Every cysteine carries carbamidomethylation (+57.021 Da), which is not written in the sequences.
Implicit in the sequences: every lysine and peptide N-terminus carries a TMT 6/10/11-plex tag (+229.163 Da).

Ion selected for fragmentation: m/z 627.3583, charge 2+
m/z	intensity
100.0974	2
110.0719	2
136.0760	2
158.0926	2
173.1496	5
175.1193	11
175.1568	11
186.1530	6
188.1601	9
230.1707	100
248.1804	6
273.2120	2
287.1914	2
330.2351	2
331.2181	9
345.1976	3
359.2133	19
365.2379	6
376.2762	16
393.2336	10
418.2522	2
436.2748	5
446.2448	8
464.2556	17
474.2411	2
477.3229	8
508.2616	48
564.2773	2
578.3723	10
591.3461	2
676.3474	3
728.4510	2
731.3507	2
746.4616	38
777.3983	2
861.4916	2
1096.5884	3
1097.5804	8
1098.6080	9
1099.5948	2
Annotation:
imm(Y)	136.0760
tag ion	230.1707
a_1	365.2379
y_1	376.2762
b_1	393.2336
y_2	477.3229
b_2	508.2616
y_3	578.3723
b_4	676.3474
y_5-H2O	728.4510
y_5	746.4616
b_5	777.3983
y_6	861.4916
Rank 1: YDPATTK, probability 0.99
Calculated mass: 1252.7069 Da
Backbone bonds with an ion: 5 of 6
Protein: Carbonic anhydrase (cahz, Q92051)
Protein's organism: Danio rerio
Measured neutral mass: 1252.702 Da
Order not fixed by the main ion series: P3-A4

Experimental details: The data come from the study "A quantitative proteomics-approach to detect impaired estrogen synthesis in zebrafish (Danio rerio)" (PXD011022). Species of origin: Danio rerio. Recorded for this sample: material: testis; time: 21 days exposure. The proteins had been digested by trypsin. The instrument used was Q Exactive.